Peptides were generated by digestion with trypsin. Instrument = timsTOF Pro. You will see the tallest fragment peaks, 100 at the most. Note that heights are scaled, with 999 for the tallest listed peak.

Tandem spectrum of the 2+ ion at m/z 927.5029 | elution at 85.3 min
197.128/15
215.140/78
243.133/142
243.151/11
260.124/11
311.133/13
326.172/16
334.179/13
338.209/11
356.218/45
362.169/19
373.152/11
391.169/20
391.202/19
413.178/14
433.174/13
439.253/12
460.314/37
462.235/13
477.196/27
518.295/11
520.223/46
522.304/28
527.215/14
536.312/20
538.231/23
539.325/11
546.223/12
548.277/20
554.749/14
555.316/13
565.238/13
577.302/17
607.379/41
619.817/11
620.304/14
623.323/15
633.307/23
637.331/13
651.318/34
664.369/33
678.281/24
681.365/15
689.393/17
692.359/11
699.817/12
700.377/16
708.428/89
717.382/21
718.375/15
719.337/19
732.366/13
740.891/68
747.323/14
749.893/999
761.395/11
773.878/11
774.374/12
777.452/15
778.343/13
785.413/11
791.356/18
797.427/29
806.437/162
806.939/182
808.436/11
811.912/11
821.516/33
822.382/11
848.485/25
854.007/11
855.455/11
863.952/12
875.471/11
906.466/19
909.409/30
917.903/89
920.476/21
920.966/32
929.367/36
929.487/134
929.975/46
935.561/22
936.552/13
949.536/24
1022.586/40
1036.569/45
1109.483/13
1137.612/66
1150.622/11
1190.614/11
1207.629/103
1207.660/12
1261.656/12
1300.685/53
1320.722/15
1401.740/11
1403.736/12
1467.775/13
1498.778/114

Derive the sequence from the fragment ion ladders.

From precursor m/z 927.5029 and charge 2+, the neutral mass comes to 1852.991 Da.

The y ions, taken from the C-terminus, build up from water plus a proton (19.018):
y? 460.314: +441.296 = a stretch of undetermined residues
y? 607.379: +147.065 = F
y? 708.428: +101.049 = T
y? 821.516: +113.088 = L/I
y? 935.561: +114.045 = N
y? 1022.586: +87.025 = S
y? 1137.612: +115.026 = D
y? 1300.685: +163.073 = Y
y? 1401.740: +101.055 = T
y? 1498.778: +97.038 = P
MH+ - last y ion: 355.22 = a stretch of undetermined residues

b ladder, starting at 1.007 for a proton, read from the N-terminus:
b2 243.133: +242.126 = a gap that may be E + L/I, or K + N (this step gives no order)
b3 356.218: +113.085 = L/I
b? 717.382: +361.164 = a stretch of undetermined residues

Partial sequence: {242.126}LPTYDSNLTF{441.296}. Read L as L or I.

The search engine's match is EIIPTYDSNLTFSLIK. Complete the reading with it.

242.126 = EI (calculated 242.127)
441.296 = SLIK (calculated 441.295)
The peptide's calculated mass is 1852.982 Da.

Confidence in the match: secure
Assigned peaks:
m/z 215.140: a2
m/z 243.133: b2
m/z 338.209: b3-H2O
m/z 356.218: b3
m/z 362.169: int. PTY
m/z 460.314: y4
m/z 477.196: int. PTYD
m/z 536.312: b5-H2O
m/z 607.379: y5
m/z 692.359: y12-H2O^2
m/z 708.428: y6
m/z 717.382: b6
m/z 740.891: y13-H2O^2
m/z 749.893: y13^2
m/z 797.427: y14-H2O^2
m/z 806.437: y14^2
m/z 806.939: y14^2 isotope
m/z 821.516: y7
m/z 935.561: y8
m/z 1022.586: y9
m/z 1137.612: y10
m/z 1300.685: y11
m/z 1401.740: y12
m/z 1498.778: y13